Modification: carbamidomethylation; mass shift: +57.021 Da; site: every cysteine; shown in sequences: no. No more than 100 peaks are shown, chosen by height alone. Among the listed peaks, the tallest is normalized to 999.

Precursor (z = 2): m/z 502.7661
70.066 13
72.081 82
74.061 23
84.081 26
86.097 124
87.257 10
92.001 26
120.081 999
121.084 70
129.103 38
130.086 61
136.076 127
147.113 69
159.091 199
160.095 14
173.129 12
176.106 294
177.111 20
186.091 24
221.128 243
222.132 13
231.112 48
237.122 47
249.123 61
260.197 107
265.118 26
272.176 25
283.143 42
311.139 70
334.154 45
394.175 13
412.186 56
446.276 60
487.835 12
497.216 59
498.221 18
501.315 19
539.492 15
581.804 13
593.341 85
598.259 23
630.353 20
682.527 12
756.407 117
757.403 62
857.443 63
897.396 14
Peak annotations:
- y1+ +K, 147.113
- y2+ +I, 260.197
- y3+ +W, 446.276
- y4+ +F, 593.341
- y5+ +Y, 756.407
- b2+ +FT, 249.123
- b3+ +Y, 412.186
- y1-H2O+, 129.103
- y1-NH3+, 130.086
- b2-H2O+, 231.112
- b3-H2O+, 394.175
- a2+, 221.128
- int TY-CO, 237.122
- int TY, 265.118
- int YF-CO, 283.143
- int YF, 311.139
- int FW, 334.154
- int YFW, 497.216
- imm. T, 74.061
- imm. K-NH3, 84.081
- imm. L/I, 86.097
- imm. F, 120.081
- imm. Y, 136.076
- imm. W, 159.091
- imm. F iso1, 121.084
- imm. W iso1, 160.095
- a2+ iso1, 222.132
- int YFW iso1, 498.221
Best hit: FTYFWIK (secure, 99%)
Mods: none; Formula: C54H69N9O10; Theoretical neutral mass: 1003.5167 Da; Error: +0.9 ppm; Bonds covered: 5 of 6; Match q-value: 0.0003; From protein: (wild Malaysian banana) hypothetical protein (GSMUA_338080.1, A0A804K2S8); Location: 332-338; Precursor neutral mass: 1003.518 Da; Residues whose order the peaks leave open: F1-T2

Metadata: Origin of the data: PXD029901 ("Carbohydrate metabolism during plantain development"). Sample origin: Musa AAB Group. The protein sample was treated with trypsin for digestion. The mass spectrometer was Q Exactive.